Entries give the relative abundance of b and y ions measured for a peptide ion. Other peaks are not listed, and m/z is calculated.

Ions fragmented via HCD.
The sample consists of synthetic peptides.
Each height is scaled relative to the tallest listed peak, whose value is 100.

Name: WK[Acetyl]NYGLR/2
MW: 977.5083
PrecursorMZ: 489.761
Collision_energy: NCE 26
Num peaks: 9
175.119 7 y1
288.203 1 y2
345.224 13 y3
357.192 23 b2
396.722 3 y6^2
471.235 4 b3
508.288 17 y4
622.331 100 y5
792.436 56 y6

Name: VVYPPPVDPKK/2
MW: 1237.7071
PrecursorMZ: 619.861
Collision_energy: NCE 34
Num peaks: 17
147.113 10 y1
199.144 53 b2
275.208 4 y2
342.208 3 y6^2
362.207 3 b3
372.261 62 y3
390.734 26 y7^2
439.261 40 y8^2
459.260 1 b4
487.287 3 y4
520.792 3 y9^2
586.356 2 y5
683.409 29 y6
780.461 100 y7
877.514 85 y8
1040.578 18 y9
1139.646 1 y10

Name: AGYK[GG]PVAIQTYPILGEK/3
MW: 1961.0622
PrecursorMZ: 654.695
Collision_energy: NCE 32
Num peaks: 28
129.066 3 b2
147.113 11 y1
276.155 2 y2
292.129 3 b3
316.164 1 b5^2
328.703 12 y6^2
333.177 20 y3
365.698 2 b6^2
401.216 5 b7^2
410.234 3 y7^2
446.261 29 y4
457.758 2 b8^2
534.267 23 b4
559.345 4 y5
572.311 3 b10^2
631.320 4 b5
656.398 100 y6
730.388 18 b6
801.425 66 b7
819.461 28 y7
835.977 3 y14^2
914.509 19 b8
920.509 52 y8
1042.568 3 b9
1048.567 19 y9
1143.616 4 b10
1161.651 4 y10
1232.688 2 y11

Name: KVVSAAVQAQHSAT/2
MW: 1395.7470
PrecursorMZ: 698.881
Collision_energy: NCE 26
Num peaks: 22
228.171 22 b2
327.239 30 b3
414.271 9 b4
415.194 30 y4
485.308 26 b5
543.252 9 y5
556.345 22 b6
560.317 48 b11^2
603.833 78 b12^2
614.289 22 y6
639.352 100 b13^2
655.414 30 b7
742.348 26 y7
783.472 13 b8
841.416 22 y8
854.509 13 b9
912.453 30 y9
982.568 17 b10
983.490 17 y10
1070.522 43 y11
1169.591 57 y12
1268.659 13 y13

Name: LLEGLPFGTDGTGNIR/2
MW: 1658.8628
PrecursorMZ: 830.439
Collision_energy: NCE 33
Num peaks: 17
175.119 3 y1
227.175 16 b2
356.218 3 b3
413.239 21 b4
459.267 2 y4
526.324 3 b5
567.781 21 y11^2
617.337 21 y6
624.323 2 y12^2
732.363 4 y7
833.411 4 y8
890.433 15 y9
1037.501 8 y10
1134.554 100 y11
1247.638 1 y12
1304.659 6 y13
1433.702 4 y14

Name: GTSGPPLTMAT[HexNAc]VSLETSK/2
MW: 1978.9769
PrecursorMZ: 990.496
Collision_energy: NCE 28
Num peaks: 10
147.113 13 y1
335.193 26 y3
400.183 18 b5
464.235 25 y4
610.320 62 b7
664.351 100 y6
711.367 47 b8
763.420 22 y7
839.434 24 y14^2
1067.547 83 y8

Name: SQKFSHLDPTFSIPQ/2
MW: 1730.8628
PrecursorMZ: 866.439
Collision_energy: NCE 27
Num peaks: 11
147.076 7 y1
216.098 1 b2
244.129 100 y2
357.213 2 y3
688.336 3 b12^2
744.878 2 b13^2
828.436 2 b7
943.463 6 b8
1288.632 1 b11
1375.664 2 b12
1488.748 13 b13

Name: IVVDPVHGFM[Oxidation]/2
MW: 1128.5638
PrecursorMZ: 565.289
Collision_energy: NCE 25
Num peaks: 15
166.053 23 y1
213.160 57 b2
312.228 6 b3
352.165 3 y6^2
427.255 4 b4
459.213 8 y8^2
482.766 2 b9^2
507.202 6 y4
508.747 2 y9^2
606.270 2 y5
703.323 30 y6
818.350 33 y7
917.419 100 y8
964.525 5 b9
1016.487 9 y9

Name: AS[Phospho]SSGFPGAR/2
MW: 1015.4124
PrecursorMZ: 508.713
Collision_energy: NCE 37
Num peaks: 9
175.119 13 y1
239.043 2 b2
274.153 2 y5^2
303.178 7 y3
400.230 100 y4
547.299 15 y5
604.320 39 y6
691.352 33 y7
778.384 8 y8

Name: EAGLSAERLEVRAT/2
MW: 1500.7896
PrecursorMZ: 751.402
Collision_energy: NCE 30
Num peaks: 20
120.066 8 y1
191.103 9 y2
201.087 5 b2
258.108 23 b3
347.204 10 y3
371.193 7 b4
422.754 34 y7^2
446.272 100 y4
522.793 5 y9^2
566.309 6 y10^2
575.315 7 y5
651.362 7 y12^2
656.354 72 b12^2
686.881 93 y13^2
688.399 11 y6
691.873 40 b13^2
814.405 8 b8
927.489 5 b9
1056.532 75 b10
1155.600 8 b11

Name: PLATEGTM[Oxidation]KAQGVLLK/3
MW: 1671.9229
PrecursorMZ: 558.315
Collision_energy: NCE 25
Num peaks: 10
147.113 8 y1
211.144 21 b2
260.197 8 y2
282.181 8 b3
581.337 8 y11^2
645.858 8 y12^2
696.382 21 y13^2
728.466 4 y7
731.900 100 y14^2
788.442 29 y15^2

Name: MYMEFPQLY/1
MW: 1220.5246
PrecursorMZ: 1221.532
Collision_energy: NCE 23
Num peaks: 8
520.277 100 y4
555.194 4 b4
667.345 15 y5
702.263 11 b5
796.388 2 y6
799.315 3 b6
927.374 7 b7
1040.458 27 b8